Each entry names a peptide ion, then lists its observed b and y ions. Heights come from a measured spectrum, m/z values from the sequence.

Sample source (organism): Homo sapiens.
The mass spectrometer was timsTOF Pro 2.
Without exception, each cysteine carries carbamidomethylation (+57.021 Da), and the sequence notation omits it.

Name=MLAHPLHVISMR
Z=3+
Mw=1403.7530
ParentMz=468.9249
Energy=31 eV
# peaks
371.705 46.3 <y6 2+>
393.191 100.0 <y3>
453.228 41.1 <b4>
476.773 73.1 <y8 2+>
506.276 43.4 <y4>
605.344 65.1 <y5>
637.364 44.6 <y11 2+>
663.365 33.2 <b6>
742.403 34.9 <y6>
800.424 43.4 <b7>
855.487 42.3 <y7>
952.540 32.0 <y8>

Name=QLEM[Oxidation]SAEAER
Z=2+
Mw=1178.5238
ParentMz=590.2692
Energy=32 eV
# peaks
375.199 58.3 <y3>
504.241 42.2 <y4>
575.278 100.0 <y5>
662.310 62.2 <y6>
809.346 5.0 <y7>
876.377 23.3 <b8>
938.388 41.7 <y8>
1051.472 25.0 <y9>

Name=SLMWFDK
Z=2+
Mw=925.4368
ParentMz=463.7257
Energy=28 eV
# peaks
262.140 15.6 <y2>
409.208 16.4 <y3>
518.243 13.0 <b4>
595.287 54.4 <y4>
726.328 100.0 <y5>
839.412 11.6 <y6>

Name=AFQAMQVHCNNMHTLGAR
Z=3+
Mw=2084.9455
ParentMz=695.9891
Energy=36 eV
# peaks
327.688 95.8 <y6 2+>
347.171 95.0 <b3>
418.208 62.0 <b4>
517.309 42.1 <y5>
549.249 71.1 <b5>
654.368 80.2 <y6>
655.796 71.9 <y11 2+>
705.330 68.6 <y12 2+>
769.359 67.8 <y13 2+>
785.409 17.4 <y7>
834.879 57.0 <y14 2+>
870.398 100.0 <y15 2+>
934.427 61.1 <y16 2+>
1173.525 42.1 <y10>
1310.584 84.3 <y11>
1432.592 58.7 <b12>

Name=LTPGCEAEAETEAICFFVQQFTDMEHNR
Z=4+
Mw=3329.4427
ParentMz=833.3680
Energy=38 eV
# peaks
289.162 100.0 <y2>
401.169 66.9 <y6 2+>
426.221 71.6 <y3>
529.244 50.7 <b5>
555.263 41.9 <y4>
589.256 52.7 <y9 2+>
653.286 91.2 <y10 2+>
658.286 45.9 <b6>
686.304 45.9 <y5>
702.820 76.4 <y11 2+>
729.324 33.1 <b7>
776.354 98.6 <y12 2+>
801.331 65.5 <y6>
849.888 69.6 <y13 2+>
858.366 86.5 <b8>
902.378 56.1 <y7>
929.403 50.7 <b9>
929.904 75.7 <y14 2+>
986.446 66.9 <y15 2+>
1021.964 80.4 <y16 2+>
1049.447 39.9 <y8>
1058.446 50.7 <b10>
1086.485 33.8 <y17 2+>
1137.009 50.0 <y18 2+>
1159.494 29.1 <b11>
1177.505 30.4 <y9>
1201.531 42.6 <y19 2+>
1288.536 45.9 <b12>
1305.564 49.3 <y10>
1359.573 45.3 <b13>
1404.632 41.9 <y11>
1472.657 36.5 <b14>
1551.701 29.1 <y12>

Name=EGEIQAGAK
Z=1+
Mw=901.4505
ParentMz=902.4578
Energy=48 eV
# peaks
316.114 42.6 <b3>
346.208 61.2 <y4>
429.198 46.5 <b4>
474.267 49.7 <y5>
557.257 39.4 <b5>
587.351 100.0 <y6>
628.294 21.9 <b6>
685.315 32.8 <b7>
756.352 52.4 <b8>
773.415 39.4 <y8>